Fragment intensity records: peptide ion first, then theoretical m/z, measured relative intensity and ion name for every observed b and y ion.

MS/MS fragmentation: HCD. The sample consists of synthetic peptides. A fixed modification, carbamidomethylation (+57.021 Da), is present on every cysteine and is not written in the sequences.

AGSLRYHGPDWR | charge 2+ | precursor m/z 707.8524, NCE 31
129.066 2 b2
175.119 9 y1
216.098 35 b3
361.198 100 y2
421.717 1 b8^2
485.283 3 b5
527.757 4 b10^2
573.278 2 y4
600.307 20 y9^2
620.797 1 b11^2
630.299 4 y5
643.823 2 y10^2
648.346 1 b6
767.358 3 y6
785.405 4 b7
842.427 2 b8
930.422 4 y7
1054.506 71 b10
1199.607 21 y9
1240.586 2 b11

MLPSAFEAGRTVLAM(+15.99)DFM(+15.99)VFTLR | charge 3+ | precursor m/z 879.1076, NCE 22
175.119 17 y1
245.132 51 b2
631.799 17 y10^2
647.322 16 b6
687.366 15 b13^2
722.884 16 b14^2
930.479 36 y16^2
995.000 20 y17^2
1044.518 17 y8
1068.534 45 y18^2
1104.053 20 y19^2
1191.554 18 y9
1196.095 100 y21^2

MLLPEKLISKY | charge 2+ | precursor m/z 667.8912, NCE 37
182.081 6 y1
245.132 100 b2
310.176 12 y2
358.216 9 b3
376.239 1 y6^2
397.208 14 y3
489.287 20 y8^2
510.292 9 y4
513.307 1 b9^2
545.829 2 y9^2
623.376 9 y5
712.406 1 b6
751.471 12 y6
825.490 4 b7
880.514 6 y7
938.574 1 b8
977.567 36 y8
1090.651 6 y9

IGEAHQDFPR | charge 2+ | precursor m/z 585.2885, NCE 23
171.113 8 b2
272.172 39 y2
300.155 18 b3
371.193 8 b4
400.196 41 y6^2
419.240 82 y3
435.714 57 y7^2
500.236 34 y8^2
508.251 28 b5
528.747 100 y9^2
534.267 19 y4
636.310 21 b6
662.326 54 y5
751.337 65 b7
799.385 49 y6
870.422 20 y7
898.405 20 b8
1056.486 5 y9

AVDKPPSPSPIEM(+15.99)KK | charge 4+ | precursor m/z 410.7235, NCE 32
147.113 17 y1
171.113 46 b2
211.625 3 y3^2
256.147 2 b5^2
275.208 14 y2
286.140 3 b3
304.674 5 b6^2
315.841 4 y8^3
381.215 83 y6^2
409.553 15 y11^3
414.235 4 b4
422.243 24 y3
424.731 12 y7^2
452.251 3 y12^3
473.257 38 y8^2
511.287 13 b5
516.773 11 y9^2
551.286 44 y4
565.300 23 y10^2
613.826 100 y11^2
664.370 29 y5
677.874 2 y12^2
695.372 4 b7
735.387 5 y13^2
761.423 91 y6
848.455 21 y7
879.457 2 b9
945.507 15 y8
1032.539 6 y9
1129.592 6 y10

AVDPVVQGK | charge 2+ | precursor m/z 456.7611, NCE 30
147.113 35 y1
171.113 64 b2
204.134 8 y2
286.140 23 b3
314.195 40 y6^2
332.193 25 y3
371.708 19 y7^2
431.261 30 y4
530.330 14 y5
627.382 100 y6
742.409 73 y7

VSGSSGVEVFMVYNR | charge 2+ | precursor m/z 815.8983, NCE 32
175.119 28 y1
187.108 21 b2
244.129 9 b3
289.162 11 y2
331.161 7 b4
452.225 40 y3
475.215 11 b6
529.260 9 y8^2
551.294 37 y4
682.334 34 y5
703.326 12 b8
829.403 72 y6
928.471 52 y7
1057.514 100 y8
1156.582 20 y9
1213.603 45 y10
1300.635 34 y11
1387.667 9 y12
1444.689 16 y13
1531.721 10 y14

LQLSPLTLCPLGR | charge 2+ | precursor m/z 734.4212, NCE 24
175.119 1 y1
232.140 4 y2
242.150 99 b2
345.224 1 y3
355.234 32 b3
442.266 39 b4
465.266 1 y8^2
513.792 27 y9^2
539.319 1 b5
557.308 10 y10^2
602.308 18 y5
613.850 6 y11^2
652.403 3 b6
677.879 4 y12^2
715.392 10 y6
753.451 3 b7
816.440 13 y7
866.535 3 b8
929.524 4 y8
1026.565 100 b9
1026.576 100 y9
1113.609 41 y10
1123.618 1 b10
1226.693 45 y11
1236.702 1 b11
1293.724 1 b12

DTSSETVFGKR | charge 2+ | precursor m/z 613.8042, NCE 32
175.119 31 y1
217.082 45 b2
303.214 4 y2
304.114 6 b3
354.214 5 y6^2
360.235 34 y3
391.146 2 b4
418.735 5 y7^2
462.251 20 y8^2
505.767 40 y9^2
507.304 75 y4
520.189 2 b5
556.291 16 y10^2
606.372 47 y5
621.236 4 b6
707.420 100 y6
720.305 1 b7
836.462 60 y7
923.495 80 y8
1010.527 86 y9

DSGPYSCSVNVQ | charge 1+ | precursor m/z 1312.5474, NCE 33
147.076 46 y1
203.066 3 b2
246.145 30 y2
357.140 40 b4
360.188 22 y3
459.256 7 y4
520.204 89 b5
607.236 100 b6
706.319 13 y6
767.266 50 b7
854.299 30 b8
953.367 35 b9
1053.467 7 y9
1067.410 17 b10
1110.488 6 y10
1166.478 24 b11

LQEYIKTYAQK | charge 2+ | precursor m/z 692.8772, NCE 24
147.113 26 y1
242.150 100 b2
275.171 12 y2
346.208 12 y3
371.193 48 b3
507.785 4 y8^2
509.272 12 y4
534.256 27 b4
572.306 50 y9^2
610.320 31 y5
619.824 2 b10^2
636.335 54 y10^2
647.340 19 b5
738.414 52 y6
775.435 3 b6
851.499 34 y7
876.483 6 b7
1014.562 43 y8
1039.546 6 b8
1110.583 13 b9
1143.604 94 y9
1238.642 13 b10
1271.663 2 y10

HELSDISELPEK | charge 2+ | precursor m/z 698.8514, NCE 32
147.113 52 y1
267.109 64 b2
276.155 10 y2
373.208 100 y3
380.193 12 b3
467.225 5 b4
486.292 21 y4
582.252 17 b5
615.335 4 y5
695.336 13 b6
702.367 9 y6
782.368 9 b7
815.451 8 y7
911.411 26 b8
930.478 7 y8
1017.510 16 y9
1024.495 29 b9
1130.594 29 y10
1259.637 15 y11

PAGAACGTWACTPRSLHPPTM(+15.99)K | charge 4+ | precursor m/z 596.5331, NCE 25
147.113 9 y1
169.097 42 b2
226.119 16 b3
295.154 100 y5^2
297.156 26 b4
363.684 5 y6^2
368.193 28 b5
480.908 8 y12^3
492.249 13 y4
504.587 18 y13^3
528.224 14 b6
566.613 41 y14^3
585.245 15 b7
589.301 63 y5
590.319 51 y10^2
598.944 41 b17^3
600.296 18 y15^3
619.303 17 y16^3
640.843 14 y11^2
672.646 38 y17^3
686.293 27 b8
696.326 28 y18^3
697.328 9 b20^3
720.005 7 y19^3
720.858 52 y12^2
739.012 38 y20^3
756.377 71 y13^2
762.691 22 y21^3
829.382 16 b16^2
849.416 55 y14^2
872.372 6 b9
897.912 41 b17^2
899.940 9 y15^2
928.451 36 y16^2
1008.466 11 y17^2

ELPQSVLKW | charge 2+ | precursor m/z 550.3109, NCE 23
205.097 8 y1
243.134 8 b2
333.192 6 y2
340.187 1 b3
429.248 100 y7^2
446.276 5 y3
448.266 1 b8^2
468.245 1 b4
485.790 1 y8^2
545.345 2 y4
555.277 1 b5
632.377 5 y5
654.346 1 b6
760.435 1 y6
767.430 2 b7
857.488 20 y7
895.525 1 b8
970.572 1 y8